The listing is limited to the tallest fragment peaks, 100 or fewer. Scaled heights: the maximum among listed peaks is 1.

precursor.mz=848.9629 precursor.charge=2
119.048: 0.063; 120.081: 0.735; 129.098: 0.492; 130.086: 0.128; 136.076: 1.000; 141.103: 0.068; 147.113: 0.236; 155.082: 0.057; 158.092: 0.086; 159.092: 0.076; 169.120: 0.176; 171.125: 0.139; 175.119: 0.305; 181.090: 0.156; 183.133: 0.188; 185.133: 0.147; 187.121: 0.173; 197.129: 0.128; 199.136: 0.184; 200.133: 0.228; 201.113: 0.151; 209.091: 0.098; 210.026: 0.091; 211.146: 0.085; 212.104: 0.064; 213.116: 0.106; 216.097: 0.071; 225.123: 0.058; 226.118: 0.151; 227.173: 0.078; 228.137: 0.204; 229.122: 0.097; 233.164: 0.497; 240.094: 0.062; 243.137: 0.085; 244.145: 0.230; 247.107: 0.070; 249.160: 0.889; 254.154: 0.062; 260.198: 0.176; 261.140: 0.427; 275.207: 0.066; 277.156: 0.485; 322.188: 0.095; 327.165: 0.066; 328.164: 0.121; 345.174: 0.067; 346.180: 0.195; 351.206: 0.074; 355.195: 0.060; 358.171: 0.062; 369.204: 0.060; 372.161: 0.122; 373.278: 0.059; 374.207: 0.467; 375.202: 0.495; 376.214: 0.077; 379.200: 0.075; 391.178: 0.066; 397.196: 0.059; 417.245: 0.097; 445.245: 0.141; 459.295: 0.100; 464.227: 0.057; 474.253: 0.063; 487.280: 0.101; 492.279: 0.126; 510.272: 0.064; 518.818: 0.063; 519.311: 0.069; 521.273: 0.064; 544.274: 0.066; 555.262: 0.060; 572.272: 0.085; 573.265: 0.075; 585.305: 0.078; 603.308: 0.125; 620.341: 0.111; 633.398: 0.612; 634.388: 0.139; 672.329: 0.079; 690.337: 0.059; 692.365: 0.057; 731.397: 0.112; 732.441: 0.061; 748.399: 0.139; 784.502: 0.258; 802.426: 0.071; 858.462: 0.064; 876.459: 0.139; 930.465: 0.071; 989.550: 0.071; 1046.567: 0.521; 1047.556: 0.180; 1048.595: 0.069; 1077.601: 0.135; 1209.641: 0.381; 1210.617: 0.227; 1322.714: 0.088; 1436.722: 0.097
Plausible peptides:
1. FINLYGLQQQGIFR - 99%
Modified residues: none; Formula: C80H121N21O20; Calculated mass: 1695.9097 Da; Error: +0.9 ppm; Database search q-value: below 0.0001; Source protein: SLIT-ROBO Rho GTPase-activating protein 3 (Srgap3, Q812A2); Organism: Mus musculus
Peak annotations:
imm. F 120.081
imm. Y 136.076
y1-17 158.092
y1 175.119
a2 233.164
y2 322.188
b3-17 358.171
b3 375.202
y5 620.341
y6-17 731.397
y6 748.399
y7 876.459
y8 989.550
y9 1046.567
y10 1209.641
y11 1322.714

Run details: Species: Mus musculus. The sample: strain: C57BL/6J; material: retina; extract: global proteome (no glycan enrichment). The protease here was trypsin. Acquired on LTQ Orbitrap Velos.